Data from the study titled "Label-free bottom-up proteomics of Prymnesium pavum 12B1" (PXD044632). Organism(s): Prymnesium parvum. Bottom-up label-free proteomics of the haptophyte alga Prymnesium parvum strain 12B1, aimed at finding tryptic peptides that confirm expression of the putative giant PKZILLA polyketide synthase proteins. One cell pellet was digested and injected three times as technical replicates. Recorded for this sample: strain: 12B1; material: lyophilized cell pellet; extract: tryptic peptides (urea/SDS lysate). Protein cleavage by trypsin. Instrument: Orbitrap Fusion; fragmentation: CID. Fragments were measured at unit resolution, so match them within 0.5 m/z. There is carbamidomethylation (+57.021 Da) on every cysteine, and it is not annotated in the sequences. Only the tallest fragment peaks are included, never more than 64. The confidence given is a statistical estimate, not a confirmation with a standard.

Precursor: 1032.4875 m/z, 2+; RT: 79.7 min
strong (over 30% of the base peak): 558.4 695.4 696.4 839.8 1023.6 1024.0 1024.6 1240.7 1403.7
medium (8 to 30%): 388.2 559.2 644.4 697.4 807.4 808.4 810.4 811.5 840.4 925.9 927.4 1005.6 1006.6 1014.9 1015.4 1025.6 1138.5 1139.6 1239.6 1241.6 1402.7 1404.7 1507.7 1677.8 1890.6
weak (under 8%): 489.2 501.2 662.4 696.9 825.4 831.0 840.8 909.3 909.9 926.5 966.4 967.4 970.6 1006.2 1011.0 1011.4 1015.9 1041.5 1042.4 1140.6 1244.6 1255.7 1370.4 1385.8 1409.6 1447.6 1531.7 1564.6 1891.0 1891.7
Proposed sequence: TLGDFQYTDGGVDHGINVR (prob. 0.99)
Formula: C89H134N26O31; Share of listed intensity explained: 33%; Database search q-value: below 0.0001; Source protein: ENTH domain-containing protein (AB1Y20_006029, A0AB34J237); Protein positions: 158-176; Organism: Prymnesium parvum; Neutral mass: 2062.960 Da
What each peak is:
  388.2 y3
  558.4 y5
  695.4 y6
  810.4 y7
  966.4 y9
  1239.6 y12
  1402.7 y13
  1677.8 y15
  839.8 y15++
  662.4 b6
  825.4 b7
  926.5 b8
  1041.5 b9
  1005.6 y10-H2O
  1006.6 y10-NH3
  1385.8 y13-NH3
  644.4 b6-H2O
  807.4 b7-H2O
  1138.5 y11 or b11-NH3
  559.2 y5 isotope
  811.5 y7 isotope